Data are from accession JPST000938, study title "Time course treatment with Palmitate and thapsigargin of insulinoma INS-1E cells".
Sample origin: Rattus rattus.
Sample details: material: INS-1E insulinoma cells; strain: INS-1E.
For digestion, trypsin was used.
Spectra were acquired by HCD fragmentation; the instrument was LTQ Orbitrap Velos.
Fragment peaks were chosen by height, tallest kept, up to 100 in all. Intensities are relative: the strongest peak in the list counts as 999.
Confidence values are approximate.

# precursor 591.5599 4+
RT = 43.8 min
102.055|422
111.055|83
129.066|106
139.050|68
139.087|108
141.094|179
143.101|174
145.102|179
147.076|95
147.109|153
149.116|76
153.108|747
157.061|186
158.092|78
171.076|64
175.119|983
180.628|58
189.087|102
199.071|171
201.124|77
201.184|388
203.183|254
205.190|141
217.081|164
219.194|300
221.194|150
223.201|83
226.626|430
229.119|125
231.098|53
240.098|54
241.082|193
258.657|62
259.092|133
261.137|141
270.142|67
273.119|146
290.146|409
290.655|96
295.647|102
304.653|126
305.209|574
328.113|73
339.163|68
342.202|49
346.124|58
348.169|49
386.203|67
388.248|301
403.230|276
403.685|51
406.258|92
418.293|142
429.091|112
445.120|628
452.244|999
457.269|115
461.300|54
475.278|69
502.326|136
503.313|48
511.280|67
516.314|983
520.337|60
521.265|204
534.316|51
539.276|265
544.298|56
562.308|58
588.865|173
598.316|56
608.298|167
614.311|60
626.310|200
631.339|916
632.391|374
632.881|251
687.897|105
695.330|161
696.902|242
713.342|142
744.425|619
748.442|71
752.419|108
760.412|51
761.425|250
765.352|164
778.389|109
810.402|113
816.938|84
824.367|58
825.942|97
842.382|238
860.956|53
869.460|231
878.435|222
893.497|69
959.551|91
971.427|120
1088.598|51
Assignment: [iTRAQ8plex]-M[Oxidation]SSSEEESK[iTRAQ8plex]IDLLDR
Confidence: very strong, 99%
Share of listed intensity explained: 60%
Bonds covered: 13 of 14
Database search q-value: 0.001
Precursor neutral mass: 2362.210 Da
Stretches of unproven order: E7-S8
Peak labels:
452.244	b1+
175.119	y1+
516.314	y4+
631.339	y5+
744.425	y6+
305.209	cleaved tag
102.055	E immonium
290.146	y2+
403.230	y3+
539.276	b2+
761.425	y10++
696.902	y9++
842.382	b5+
869.460	y12++
521.265	b2-H2O+
626.310	b3+
241.082	int(EE-H2O)
588.865	y7++
199.071	int(SE-H2O)
608.298	b3-H2O+
217.081	int(SE)
695.330	b4-H2O+
273.119	y2-NH3+
713.342	b4+
502.326	int(SK[iTRAQ8plex]-H2O)
259.092	int(EE)
229.119	int(ID)
971.427	b6+
810.402	b9++
778.389	b5-CH4SO+
752.419	y10-H2O++
687.897	y9-H2O++
189.087	int(SE-CO)
825.942	y11++
816.938	y11-H2O++
158.092	y1-NH3+
201.124	int(ID-CO)
328.113	int(SEE-H2O)
748.442	int(SK[iTRAQ8plex]ID)
475.278	b2-CH4SO+
511.280	a2+
386.203	y3-NH3+
258.657	y4++
520.337	int(SK[iTRAQ8plex])
614.311	y5-NH3+
824.367	b5-H2O+
562.308	b3-CH4SO+
346.124	int(SEE)
598.316	a3+
231.098	int(EE-CO)
860.956	y12-NH3++
342.202	int(IDL)